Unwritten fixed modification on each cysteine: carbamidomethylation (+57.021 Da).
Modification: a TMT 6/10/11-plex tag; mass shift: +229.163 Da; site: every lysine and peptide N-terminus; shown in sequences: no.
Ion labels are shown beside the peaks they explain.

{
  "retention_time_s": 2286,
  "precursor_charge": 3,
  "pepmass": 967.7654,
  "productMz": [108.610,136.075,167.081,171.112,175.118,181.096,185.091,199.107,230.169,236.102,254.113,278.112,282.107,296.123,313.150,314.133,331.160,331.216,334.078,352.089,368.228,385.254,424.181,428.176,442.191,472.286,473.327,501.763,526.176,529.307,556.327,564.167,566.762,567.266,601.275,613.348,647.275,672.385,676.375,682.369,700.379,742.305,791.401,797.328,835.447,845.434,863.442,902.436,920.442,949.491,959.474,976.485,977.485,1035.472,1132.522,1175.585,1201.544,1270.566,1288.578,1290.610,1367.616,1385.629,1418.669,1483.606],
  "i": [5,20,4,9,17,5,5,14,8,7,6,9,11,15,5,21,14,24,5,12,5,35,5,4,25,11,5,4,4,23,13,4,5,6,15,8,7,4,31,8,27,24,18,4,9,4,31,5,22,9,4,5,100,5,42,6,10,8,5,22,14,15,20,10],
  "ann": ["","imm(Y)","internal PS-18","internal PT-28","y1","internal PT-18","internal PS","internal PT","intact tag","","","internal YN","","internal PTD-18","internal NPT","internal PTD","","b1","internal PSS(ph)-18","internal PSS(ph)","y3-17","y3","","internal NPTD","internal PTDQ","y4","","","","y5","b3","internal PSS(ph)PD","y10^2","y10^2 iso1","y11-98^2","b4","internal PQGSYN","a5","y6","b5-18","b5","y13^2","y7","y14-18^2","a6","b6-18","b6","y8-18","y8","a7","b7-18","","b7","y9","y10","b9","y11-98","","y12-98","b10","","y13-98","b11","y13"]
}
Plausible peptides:
#1 TPQGSYNPTDQPSS(ph)PDEDFGSPLR [confident]
Chemical formula: C118[13C]4H183N31[15N]O48P
Precursor mass error: +1.3 ppm
Intensity explained: 90%
Observed mass: 2900.274 Da

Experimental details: organism=Danio rerio. Experimental condition: material: liver; extract: IMAC phosphopeptide enrichment; tmt mix: wild type and elovl6 knockout livers. The protease here was trypsin. Recorded with HCD fragmentation (instrument: Q Exactive Plus).